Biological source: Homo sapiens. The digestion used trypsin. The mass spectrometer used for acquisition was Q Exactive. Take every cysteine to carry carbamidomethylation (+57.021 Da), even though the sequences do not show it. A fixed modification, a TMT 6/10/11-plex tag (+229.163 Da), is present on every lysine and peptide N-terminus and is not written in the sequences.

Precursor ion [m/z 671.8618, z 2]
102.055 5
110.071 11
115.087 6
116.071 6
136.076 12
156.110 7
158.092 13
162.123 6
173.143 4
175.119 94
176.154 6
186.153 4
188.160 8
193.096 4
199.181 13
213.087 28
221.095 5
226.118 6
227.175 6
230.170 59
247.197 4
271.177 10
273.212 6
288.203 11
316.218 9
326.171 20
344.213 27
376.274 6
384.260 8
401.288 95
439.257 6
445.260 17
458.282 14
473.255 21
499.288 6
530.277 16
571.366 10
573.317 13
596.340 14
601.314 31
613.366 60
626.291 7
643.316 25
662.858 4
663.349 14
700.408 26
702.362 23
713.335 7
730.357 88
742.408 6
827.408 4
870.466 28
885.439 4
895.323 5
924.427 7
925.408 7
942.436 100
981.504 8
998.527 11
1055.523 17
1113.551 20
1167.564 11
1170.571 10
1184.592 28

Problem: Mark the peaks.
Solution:
m/z 102.06: imm. E
m/z 158.09: y1-NH3+
m/z 175.12: y1+
m/z 199.18: LI-CO internal
m/z 213.09: PD internal
m/z 227.18: LI internal
m/z 230.17: whole tag
m/z 271.18: y2-NH3+
m/z 288.20: y2+
m/z 316.22: a1+
m/z 326.17: PDL internal
m/z 344.21: b1+
m/z 384.26: y3-NH3+
m/z 401.29: y3+
m/z 439.26: PDLI internal
m/z 445.26: a2+
m/z 473.26: b2+
m/z 499.29: y4-NH3+
m/z 530.28: b3+
m/z 573.32: a4+
m/z 596.34: y5-NH3+
m/z 601.31: b4+
m/z 613.37: y5+
m/z 662.86: p-H2O++
m/z 663.35: p-NH3++
m/z 702.36: a5+
m/z 713.34: b5-NH3+
m/z 730.36: b5+
m/z 742.41: y6+
m/z 827.41: b6+
m/z 870.47: y8+
m/z 924.43: b7-H2O+
m/z 925.41: b7-NH3+
m/z 942.44: b7+
m/z 981.50: y9-H2O+
m/z 1055.52: b8+

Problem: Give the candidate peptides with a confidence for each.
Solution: NEGAEPDLIR
Reliability: very high

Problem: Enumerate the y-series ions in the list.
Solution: y1, y2, y3, y5, y6 and y8.

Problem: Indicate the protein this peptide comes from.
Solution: Syntaxin-8 (STX8, Q9UNK0), residues 99 to 108.

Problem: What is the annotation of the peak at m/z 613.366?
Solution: The identity of the m/z 613.366 peak is y5+: the last 5 residues (PDLIR), charge 1+.

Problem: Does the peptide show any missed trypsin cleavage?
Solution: None present.